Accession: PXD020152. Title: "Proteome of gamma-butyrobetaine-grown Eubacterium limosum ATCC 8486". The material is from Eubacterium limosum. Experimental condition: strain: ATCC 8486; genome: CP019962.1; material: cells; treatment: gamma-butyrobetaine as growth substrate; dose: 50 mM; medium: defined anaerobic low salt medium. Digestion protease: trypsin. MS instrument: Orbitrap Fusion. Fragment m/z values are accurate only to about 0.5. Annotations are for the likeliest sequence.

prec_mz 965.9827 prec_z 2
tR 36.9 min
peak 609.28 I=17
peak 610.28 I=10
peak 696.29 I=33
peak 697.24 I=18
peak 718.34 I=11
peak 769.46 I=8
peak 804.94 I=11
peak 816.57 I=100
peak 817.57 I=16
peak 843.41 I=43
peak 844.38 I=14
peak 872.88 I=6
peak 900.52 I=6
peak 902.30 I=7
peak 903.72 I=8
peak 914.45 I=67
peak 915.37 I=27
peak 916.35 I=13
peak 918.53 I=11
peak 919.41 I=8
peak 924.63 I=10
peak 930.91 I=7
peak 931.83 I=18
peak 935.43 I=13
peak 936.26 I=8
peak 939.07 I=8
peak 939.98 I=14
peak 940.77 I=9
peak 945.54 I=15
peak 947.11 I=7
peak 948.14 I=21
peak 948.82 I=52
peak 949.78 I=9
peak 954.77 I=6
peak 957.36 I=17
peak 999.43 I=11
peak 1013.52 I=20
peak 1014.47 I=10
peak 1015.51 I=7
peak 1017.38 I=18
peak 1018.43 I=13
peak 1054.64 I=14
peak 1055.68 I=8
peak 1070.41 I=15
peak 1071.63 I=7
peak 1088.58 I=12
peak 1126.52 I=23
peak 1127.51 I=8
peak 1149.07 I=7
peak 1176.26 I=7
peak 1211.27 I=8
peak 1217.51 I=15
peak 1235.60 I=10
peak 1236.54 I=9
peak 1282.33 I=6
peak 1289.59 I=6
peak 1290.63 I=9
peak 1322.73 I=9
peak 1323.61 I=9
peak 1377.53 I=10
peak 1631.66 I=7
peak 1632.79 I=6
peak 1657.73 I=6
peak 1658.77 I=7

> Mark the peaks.
609.28 [y5], 696.29 [y6], 697.24 [y6 iso1], 816.57 [y15 2+], 843.41 [y7], 844.38 [y7 iso1], 872.88 [y16 2+], 900.52 [b9-H2O], 914.45 [y8], 915.37 [y8 iso1], 918.53 [b9], 919.41 [b9 iso1], 999.43 [b10-H2O], 1013.52 [y9], 1014.47 [y9 iso1], 1017.38 [b10], 1018.43 [b10 iso1], 1088.58 [b11], 1126.52 [y10], 1127.51 [y10 iso1], 1235.60 [b12], 1236.54 [b12 iso1], 1289.59 [y11], 1322.73 [b13], 1323.61 [b13 iso1], 1631.66 [y15], 1632.79 [y15 iso1], 1657.73 [b16], 1658.77 [b16 iso1]

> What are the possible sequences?
EGLPASSYLVAFSGYDVR [99%]

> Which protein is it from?
Fuculose phosphate aldolase (B2M23_01225, A0AAC9QRC3), residues 109 to 126.

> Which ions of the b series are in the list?
b9, b10, b11, b12, b13 and b16.

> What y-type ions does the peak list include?
y5, y6, y7, y8, y9, y10, y11, y15 and y16.